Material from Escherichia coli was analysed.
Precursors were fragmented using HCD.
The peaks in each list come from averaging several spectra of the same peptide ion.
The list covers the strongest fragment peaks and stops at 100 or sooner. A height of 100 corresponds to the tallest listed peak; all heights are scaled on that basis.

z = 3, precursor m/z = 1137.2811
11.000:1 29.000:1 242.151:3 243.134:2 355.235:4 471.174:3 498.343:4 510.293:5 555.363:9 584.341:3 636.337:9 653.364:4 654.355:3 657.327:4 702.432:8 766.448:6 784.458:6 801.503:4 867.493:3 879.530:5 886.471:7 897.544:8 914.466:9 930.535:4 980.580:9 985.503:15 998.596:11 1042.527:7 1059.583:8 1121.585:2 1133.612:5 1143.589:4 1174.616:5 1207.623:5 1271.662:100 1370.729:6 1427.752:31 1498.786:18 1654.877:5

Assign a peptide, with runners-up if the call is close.
* LLQAGTSLLTPGIIEM[Oxidation]TGVAGVPDEEVFGPLLR (firm, 99%)

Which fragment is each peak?
y_11 1271.662, y_13 1427.752, y_14 1498.786, b_10 998.596, y_5 555.363, y_11^2+ 636.337, b_10-H2O 980.580, y_6 702.432, b_9 897.544, y_9 1059.583, b_8 784.458, y_12 1370.729, b_8-H2O 766.448, y_10 1174.616, int PGIIE 510.293, b_9-H2O 879.530, b_3 355.235, int PGIIEM[Oxidation] 657.327, y_7 801.503, y_8 930.535, b_7-H2O 653.364, y_4 498.343, b_7-NH3 654.355, int PDEE 471.174, b_6 584.341, int LQ 242.151, int IE 243.134

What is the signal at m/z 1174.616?
m/z 1174.616 = y_10; the last 10 residues (DEEVFGPLLR), charge 1+.

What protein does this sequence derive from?
N-succinylglutamate 5-semialdehyde dehydrogenase (astD, P76217), residues 350 to 382.

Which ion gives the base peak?
Peak at m/z 1271.662, assigned y_11: the last 11 residues (PDEEVFGPLLR), charge 1+.